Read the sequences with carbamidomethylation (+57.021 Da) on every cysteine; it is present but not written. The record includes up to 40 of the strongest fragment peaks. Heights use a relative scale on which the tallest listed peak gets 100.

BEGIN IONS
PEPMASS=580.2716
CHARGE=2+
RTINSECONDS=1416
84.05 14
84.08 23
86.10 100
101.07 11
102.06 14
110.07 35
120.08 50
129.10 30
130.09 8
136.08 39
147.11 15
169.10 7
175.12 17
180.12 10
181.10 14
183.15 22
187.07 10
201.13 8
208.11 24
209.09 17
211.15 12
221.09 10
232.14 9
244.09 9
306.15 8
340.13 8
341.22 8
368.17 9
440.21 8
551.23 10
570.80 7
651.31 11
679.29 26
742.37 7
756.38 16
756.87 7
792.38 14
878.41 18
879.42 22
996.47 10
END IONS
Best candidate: YGFIQCSER
Certainty: 0.99
Formula: C50H74N14O16S | Error: +13.7 ppm | Backbone bonds with an ion: 6 of 8 | From protein: Cold shock domain-containing protein E1 (CSDE1, O75534) | Position in protein: 37-45 | Observed mass: 1158.529 Da | Termini: one end was not made by the enzyme | Order not shown by the fragments: C6-E8
Ions assigned: 84.05 = Imm-E-H2O | 86.10 = Imm-L/I | 101.07 = Imm-Q | 102.06 = Imm-E | 120.08 = Imm-F | 136.08 = Imm-Y | 175.12 = y1 | 221.09 = b2 | 368.17 = b3 | 551.23 = y4 | 679.29 = y5 | 792.38 = y6 | 996.47 = y8

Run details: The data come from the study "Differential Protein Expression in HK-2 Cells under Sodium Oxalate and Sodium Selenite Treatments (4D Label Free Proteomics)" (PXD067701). The sample is from Homo sapiens. For digestion, trypsin was used. The spectra come from Q Exactive, and fragmentation was by HCD.